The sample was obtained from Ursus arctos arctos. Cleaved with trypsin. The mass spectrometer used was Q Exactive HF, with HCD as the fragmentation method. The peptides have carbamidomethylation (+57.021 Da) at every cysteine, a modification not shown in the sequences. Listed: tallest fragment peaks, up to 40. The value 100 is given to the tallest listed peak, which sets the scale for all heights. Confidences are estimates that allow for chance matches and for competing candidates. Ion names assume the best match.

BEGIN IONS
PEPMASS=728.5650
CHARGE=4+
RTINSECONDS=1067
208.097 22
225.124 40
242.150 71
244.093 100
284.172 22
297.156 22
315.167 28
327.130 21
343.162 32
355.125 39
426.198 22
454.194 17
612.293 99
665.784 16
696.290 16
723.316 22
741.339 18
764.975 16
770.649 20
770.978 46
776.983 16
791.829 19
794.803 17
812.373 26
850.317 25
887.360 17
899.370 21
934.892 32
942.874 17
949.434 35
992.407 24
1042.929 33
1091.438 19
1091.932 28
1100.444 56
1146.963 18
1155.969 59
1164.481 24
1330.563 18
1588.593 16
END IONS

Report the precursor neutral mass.
Applying (m/z − 1.00728) × 4 yields 2910.231 Da.

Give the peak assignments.
  284.17 y(2)+
  612.29 y(5)+
  741.34 y(6)+
  812.37 y(7)+
  949.43 y(8)+
  1330.56 y(11)+
  665.78 y(11)++
  791.83 y(13)++
  899.37 y(15)++
  934.89 y(16)++
  992.41 y(17)++
  1042.93 y(18)++
  1100.44 y(19)++
  1164.48 y(20)++
  242.15 b(2)+
  1091.44 y(19)-H2O++
  1091.93 y(19)-NH3++
  1155.97 y(20)-NH3++
  225.12 b(2)-NH3+
  244.09 int(QD)
  343.16 int(VQD)

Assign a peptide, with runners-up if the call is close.
LQGDAVQDTDASQHDHEDHAEPACHK (very high, 99%)

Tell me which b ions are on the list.
b2.

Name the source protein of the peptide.
Serpin family A member 1 (SERPINA1, A0A452RLL8, Ursus americanus), residues 27 to 52; the same sequence is also encoded elsewhere (other genes: 1).